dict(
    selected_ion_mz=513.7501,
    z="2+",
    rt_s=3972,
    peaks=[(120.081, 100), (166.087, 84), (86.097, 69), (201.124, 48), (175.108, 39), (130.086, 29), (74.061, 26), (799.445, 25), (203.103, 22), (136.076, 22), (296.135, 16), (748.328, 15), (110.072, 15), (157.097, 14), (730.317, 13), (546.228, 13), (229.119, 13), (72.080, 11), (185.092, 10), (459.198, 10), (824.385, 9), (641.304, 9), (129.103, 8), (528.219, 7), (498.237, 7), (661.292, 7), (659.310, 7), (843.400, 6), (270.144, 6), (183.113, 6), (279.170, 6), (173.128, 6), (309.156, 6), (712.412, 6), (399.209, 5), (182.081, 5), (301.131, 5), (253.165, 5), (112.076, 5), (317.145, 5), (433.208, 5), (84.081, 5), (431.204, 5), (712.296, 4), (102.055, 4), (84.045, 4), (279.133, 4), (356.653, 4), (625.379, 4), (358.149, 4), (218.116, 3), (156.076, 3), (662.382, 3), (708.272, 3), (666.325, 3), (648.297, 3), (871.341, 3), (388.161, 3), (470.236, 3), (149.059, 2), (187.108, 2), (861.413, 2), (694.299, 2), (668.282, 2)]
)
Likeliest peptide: TTTGHYSLF
Est. probability: 99%
Modifications: none; Calculated monoisotopic mass: 1025.4818 Da; Mass error: +3.7 ppm; Backbone bonds with an ion: 6 of 8; Protein's organism: Homo sapiens; Measured neutral mass: 1025.486 Da; Residues the ladder does not order: T3-G4
Identified fragments:
- 166.087: y_1
- 279.170: y_2
- 666.325: y_5
- 824.385: y_7
- 203.103: b_2
- 498.237: b_5
- 661.292: b_6
- 748.328: b_7
- 861.413: b_8
- 431.204: b_8++
- 185.092: b_2-H2O
- 730.317: b_7-H2O
- 843.400: b_8-H2O
- 74.061: a_1
- 175.108: a_2
- 470.236: a_5
- 173.128: int SL-CO
- 183.113: int SL-H2O
- 201.124: int SL
- 296.135: int TGH
- 301.131: int HY
- 358.149: int GHY
- 388.161: int HYS
- 459.198: int TGHY
- 86.097: immonium L/I
- 110.072: immonium H
- 120.081: immonium F
- 136.076: immonium Y

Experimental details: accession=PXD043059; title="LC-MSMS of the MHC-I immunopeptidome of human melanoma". The analysed material came from Homo sapiens. Recorded for this sample: extract: MHC class I immunoprecipitated peptides. The peptides were analyzed without enzymatic digestion. The measurements were made on orbitrap.